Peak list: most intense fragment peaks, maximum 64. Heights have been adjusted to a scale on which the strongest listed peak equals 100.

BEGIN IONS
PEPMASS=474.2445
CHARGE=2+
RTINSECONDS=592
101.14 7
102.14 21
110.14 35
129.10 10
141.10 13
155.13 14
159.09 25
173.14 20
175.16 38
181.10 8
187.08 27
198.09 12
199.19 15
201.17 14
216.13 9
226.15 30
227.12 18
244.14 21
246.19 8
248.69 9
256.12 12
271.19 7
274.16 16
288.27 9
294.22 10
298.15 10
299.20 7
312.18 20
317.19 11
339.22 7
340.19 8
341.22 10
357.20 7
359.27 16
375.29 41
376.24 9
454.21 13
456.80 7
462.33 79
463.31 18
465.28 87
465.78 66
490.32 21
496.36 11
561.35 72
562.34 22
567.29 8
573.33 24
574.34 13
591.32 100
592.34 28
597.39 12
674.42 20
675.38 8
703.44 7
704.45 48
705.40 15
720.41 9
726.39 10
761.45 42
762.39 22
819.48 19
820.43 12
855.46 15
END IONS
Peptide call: GESLADTVR
Posterior probability: 0.98
Modified residues: none
Elemental formula: C38H66N12O16
Mass error: +2.6 ppm
Bond coverage: 6 of 8
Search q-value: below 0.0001
Protein: Aspartate carbamoyltransferase catalytic subunit (pyrB, A9A2Q5)
Protein positions: 87-95
Organism: Nitrosopumilus maritimus
Measured neutral mass: 946.474 Da
Peak assignments:
parent-H2O++	465.28
y5	561.35
y7	761.45
y3	375.29
y1	175.16
b2	187.08
a2	159.09
b6	573.33
y7 13C	762.39
y5 13C	562.34
y4	490.32
y6	674.42
a4	359.27
b3 or y2	274.16
b3-H2O	256.12
y3 13C	376.24
a3	246.19
y6 13C	675.38
y3-H2O	357.20

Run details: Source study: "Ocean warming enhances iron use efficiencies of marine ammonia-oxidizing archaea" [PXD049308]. The sample derives from Nitrosopumilus maritimus SCM1. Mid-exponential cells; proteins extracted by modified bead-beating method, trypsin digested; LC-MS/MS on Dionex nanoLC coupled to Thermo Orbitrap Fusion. Sample conditions: strain: SCM1; material: whole cells; medium: trace metal clean medium with 1 mM ammonia. Protease for the digest: trypsin. Source instrument: Orbitrap Fusion. Fragment m/z values are accurate only to about 0.5.